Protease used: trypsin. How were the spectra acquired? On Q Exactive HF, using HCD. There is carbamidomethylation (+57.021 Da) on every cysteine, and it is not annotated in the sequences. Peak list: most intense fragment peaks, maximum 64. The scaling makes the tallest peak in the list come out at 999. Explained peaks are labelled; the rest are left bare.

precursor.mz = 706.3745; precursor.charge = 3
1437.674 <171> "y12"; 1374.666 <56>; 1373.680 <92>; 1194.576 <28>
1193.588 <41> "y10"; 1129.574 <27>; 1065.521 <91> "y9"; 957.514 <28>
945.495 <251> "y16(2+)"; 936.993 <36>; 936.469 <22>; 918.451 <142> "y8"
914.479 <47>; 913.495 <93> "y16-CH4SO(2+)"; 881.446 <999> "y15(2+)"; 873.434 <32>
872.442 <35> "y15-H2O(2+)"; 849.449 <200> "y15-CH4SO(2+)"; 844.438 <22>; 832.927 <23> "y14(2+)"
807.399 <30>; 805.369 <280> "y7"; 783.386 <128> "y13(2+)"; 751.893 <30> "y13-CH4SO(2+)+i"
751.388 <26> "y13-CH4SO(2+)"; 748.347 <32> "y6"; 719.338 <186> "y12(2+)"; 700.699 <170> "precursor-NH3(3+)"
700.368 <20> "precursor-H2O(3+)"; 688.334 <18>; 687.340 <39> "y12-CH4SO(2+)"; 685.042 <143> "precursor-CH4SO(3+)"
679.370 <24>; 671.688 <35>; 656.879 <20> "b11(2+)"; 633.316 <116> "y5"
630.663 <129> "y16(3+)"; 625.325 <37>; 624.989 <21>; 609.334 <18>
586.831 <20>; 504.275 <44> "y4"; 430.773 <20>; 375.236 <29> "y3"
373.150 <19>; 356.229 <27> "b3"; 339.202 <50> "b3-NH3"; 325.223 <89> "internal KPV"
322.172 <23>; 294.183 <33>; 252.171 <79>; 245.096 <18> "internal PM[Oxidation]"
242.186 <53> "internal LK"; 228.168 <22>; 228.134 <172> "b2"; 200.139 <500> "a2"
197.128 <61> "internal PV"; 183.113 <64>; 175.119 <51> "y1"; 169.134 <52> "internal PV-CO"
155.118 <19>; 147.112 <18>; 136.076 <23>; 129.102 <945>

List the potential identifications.
NLKPVKPM[Oxidation]QFLGDEETVR
ID confidence: 99%
Close rivals: n/a